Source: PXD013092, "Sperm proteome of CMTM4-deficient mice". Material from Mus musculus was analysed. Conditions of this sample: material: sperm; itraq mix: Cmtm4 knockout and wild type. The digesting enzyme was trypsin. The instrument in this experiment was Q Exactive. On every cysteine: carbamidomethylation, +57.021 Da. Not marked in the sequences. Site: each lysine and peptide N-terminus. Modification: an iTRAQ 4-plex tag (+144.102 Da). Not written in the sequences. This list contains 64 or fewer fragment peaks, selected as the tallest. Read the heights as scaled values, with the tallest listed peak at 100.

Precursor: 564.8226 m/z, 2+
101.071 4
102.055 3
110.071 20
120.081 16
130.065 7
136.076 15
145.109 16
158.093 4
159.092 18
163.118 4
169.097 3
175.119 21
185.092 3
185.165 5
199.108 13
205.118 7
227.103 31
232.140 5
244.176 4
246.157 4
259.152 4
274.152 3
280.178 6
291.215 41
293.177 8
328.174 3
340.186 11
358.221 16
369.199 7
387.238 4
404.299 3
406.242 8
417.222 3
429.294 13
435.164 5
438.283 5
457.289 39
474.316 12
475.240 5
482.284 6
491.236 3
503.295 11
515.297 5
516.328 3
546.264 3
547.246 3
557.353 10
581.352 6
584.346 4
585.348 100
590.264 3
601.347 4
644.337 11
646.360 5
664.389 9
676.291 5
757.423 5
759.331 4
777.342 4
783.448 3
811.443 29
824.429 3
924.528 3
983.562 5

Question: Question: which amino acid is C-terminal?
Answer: Serine, S.

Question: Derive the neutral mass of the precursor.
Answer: Evaluating 2 × (m/z − 1.00728) gives 1127.631 Da.

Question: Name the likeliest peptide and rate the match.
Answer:
1. VNVQPELVS [95%]

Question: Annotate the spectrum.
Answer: b4 (585.348), b3 (457.289), b6 (811.443), b2 (358.221), cleaved tag (145.109), a3 (429.294), int(PEL) (340.186), a4 (557.353), b5-H2O (664.389), y2 (205.118), imm(Q) (101.071), b1 (244.176), b7 (924.528), imm(E) (102.055), a6 (783.448)